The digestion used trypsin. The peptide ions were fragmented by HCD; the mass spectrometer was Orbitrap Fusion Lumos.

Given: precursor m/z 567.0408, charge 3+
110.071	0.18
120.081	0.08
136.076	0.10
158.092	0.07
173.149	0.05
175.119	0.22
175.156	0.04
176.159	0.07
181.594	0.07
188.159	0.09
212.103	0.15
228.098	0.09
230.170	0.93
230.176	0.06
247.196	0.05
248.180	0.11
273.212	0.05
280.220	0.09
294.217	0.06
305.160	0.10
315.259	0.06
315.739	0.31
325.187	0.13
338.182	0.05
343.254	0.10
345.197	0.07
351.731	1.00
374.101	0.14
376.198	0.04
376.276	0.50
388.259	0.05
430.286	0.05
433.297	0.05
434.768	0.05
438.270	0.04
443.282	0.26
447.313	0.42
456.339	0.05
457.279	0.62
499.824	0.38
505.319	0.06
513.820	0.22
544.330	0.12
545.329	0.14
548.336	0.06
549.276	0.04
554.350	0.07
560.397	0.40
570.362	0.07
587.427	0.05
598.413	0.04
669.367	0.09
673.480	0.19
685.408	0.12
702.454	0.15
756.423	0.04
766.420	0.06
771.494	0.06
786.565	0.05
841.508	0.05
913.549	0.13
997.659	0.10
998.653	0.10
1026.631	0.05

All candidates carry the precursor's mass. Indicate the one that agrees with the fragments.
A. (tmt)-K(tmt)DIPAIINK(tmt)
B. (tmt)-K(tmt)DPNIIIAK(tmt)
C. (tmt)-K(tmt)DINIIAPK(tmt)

B
The matched b and y ions number 6 for A, 15 for B and 6 for C.

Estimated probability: 99%
Marked peaks: 376.28 is y1, 447.31 is y2, 560.40 is y3, 673.48 is y4, 786.57 is y5, 997.66 is y7, 587.43 is b1, 294.22 is b1^2, 702.45 is b2, 351.73 is b2^2, 913.55 is b4, 457.28 is b4^2, 1026.63 is b5, 513.82 is b5^2, 570.36 is b6^2, 430.29 is y2-NH3, 548.34 is y8-NH3^2, 212.10 is int(PN), 325.19 is int(PNI), 438.27 is int(PNII), 230.17 is intact tag, 998.65 is y7 13C